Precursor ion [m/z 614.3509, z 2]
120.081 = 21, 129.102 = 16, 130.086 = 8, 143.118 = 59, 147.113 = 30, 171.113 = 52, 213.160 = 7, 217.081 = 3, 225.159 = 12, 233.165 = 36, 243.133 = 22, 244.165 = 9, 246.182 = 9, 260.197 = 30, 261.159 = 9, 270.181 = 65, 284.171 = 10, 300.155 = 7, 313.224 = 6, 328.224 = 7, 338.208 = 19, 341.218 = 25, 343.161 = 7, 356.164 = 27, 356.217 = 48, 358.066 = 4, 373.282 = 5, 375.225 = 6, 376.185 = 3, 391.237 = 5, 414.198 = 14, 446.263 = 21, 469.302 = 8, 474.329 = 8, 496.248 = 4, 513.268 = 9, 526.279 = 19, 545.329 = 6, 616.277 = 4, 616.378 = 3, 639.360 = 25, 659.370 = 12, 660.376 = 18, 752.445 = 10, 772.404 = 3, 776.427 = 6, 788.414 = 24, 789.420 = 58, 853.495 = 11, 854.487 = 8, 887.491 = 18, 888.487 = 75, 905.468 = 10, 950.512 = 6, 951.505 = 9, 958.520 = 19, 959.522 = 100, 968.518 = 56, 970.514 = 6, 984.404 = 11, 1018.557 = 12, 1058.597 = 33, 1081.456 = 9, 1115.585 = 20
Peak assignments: 147.113 -> y1 +K, 246.182 -> y2 +V, 375.225 -> y3 +E, 446.263 -> y4 +A, 545.329 -> y5 +V, 659.370 -> y6 +N, 788.414 -> y7 +E, 887.491 -> y8 +V, 958.520 -> y9 +A, 171.113 -> b2 +GI, 270.181 -> b3 +V, 341.218 -> b4 +A, 129.102 -> y1-H2O, 130.086 -> y1-NH3, 143.118 -> a2, 313.224 -> a4, 300.155 -> AVE internal, 343.161 -> VEN internal, 414.198 -> AVEN internal
ID: GIVAVENVAEVK - 0.99
Formula: C54H94N14O18
Calculated monoisotopic mass: 1226.6871 Da
Error: +0.2 ppm
Explained intensity: 33%
Bonds covered: 10 of 11
Residues whose order the peaks leave open: G1-I2

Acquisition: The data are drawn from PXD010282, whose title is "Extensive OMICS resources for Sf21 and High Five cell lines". The study covers Spodoptera frugiperda and Trichoplusia ni. Experimental condition: strain: High Five; material: cells; extract: tryptic peptides, high pH reversed-phase prefractionated; method: MaxQuant Andromeda peak list, HCD FTMS. The proteins had been digested by trypsin. The peak lists were processed by MaxQuant, which moves fragments of known charge to their 1+ m/z.